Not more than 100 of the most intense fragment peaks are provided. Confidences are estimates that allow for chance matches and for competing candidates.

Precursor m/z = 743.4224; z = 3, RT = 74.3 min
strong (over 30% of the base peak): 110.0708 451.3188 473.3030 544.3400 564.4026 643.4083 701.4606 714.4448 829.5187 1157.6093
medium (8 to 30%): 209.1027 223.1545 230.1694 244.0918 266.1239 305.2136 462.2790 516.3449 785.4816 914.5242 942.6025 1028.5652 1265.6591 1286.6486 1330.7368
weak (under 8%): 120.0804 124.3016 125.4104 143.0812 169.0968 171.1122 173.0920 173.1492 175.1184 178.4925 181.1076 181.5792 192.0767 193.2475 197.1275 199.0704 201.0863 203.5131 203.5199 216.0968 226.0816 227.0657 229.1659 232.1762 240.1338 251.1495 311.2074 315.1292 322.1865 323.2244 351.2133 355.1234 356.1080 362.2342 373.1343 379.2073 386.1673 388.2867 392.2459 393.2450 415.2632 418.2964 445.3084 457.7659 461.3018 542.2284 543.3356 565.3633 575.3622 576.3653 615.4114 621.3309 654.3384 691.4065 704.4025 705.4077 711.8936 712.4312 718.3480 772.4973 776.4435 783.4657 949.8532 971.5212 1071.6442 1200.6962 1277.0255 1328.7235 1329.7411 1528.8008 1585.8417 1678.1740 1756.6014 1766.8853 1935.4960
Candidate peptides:
#1 (tmtpro)-PAAVAAENEEIGAHIK(tmtpro)	almost certain
Mods: a TMTpro tag on the N-terminus and a TMTpro tag on K16
Chemical formula: C86[13C]14H164N22[15N]4O30
Bonds covered: 14 of 15
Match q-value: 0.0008
Protein: Talin-1 (Tln1, P26039)
Species: Mus musculus
Residues the ladder does not order: P1-A2
Fragment ions:
| m/z | ion |
|---|---|
| 110.07 | imm. H |
| 143.08 | internal AA |
| 171.11 | internal AV |
| 173.09 | internal AE-CO |
| 181.11 | internal AH-CO |
| 201.09 | internal AE |
| 209.10 | internal AH |
| 216.10 | internal EN-CO |
| 223.15 | internal HI-CO |
| 226.08 | internal EN-H2O |
| 244.09 | internal EN |
| 251.15 | internal HI |
| 266.12 | internal GAH |
| 305.21 | tag ion |
| 315.13 | internal AEN |
| 322.19 | internal AHI |
| 355.12 | internal ENE-H2O |
| 373.13 | internal ENE |
| 379.21 | internal IGAH |
| 386.17 | internal AAEN |
| 415.26 | y5²⁺ |
| 445.31 | a2 |
| 451.32 | y1 |
| 473.30 | b2 |
| 516.34 | a3 |
| 544.34 | b3 |
| 564.40 | y2 |
| 615.41 | a4 |
| 643.41 | b4 |
| 701.46 | y3 |
| 714.44 | b5 |
| 772.50 | y4 |
| 785.48 | b6 |
| 829.52 | y5 |
| 914.52 | b7 |
| 942.60 | y6 |
| 1028.57 | b8 |
| 1071.64 | y7 |
| 1157.61 | b9 |
| 1200.70 | y8 |
| 1286.65 | b10 |
| 1585.84 | y12 |

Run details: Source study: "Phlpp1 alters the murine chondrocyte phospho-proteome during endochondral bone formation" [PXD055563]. In terms of species, the sample is from Mus musculus. The sample: material: chondrocytes; extract: total protein (unenriched); fraction: 10. Peptides were produced with trypsin as the protease. Instrument: Orbitrap Fusion Lumos.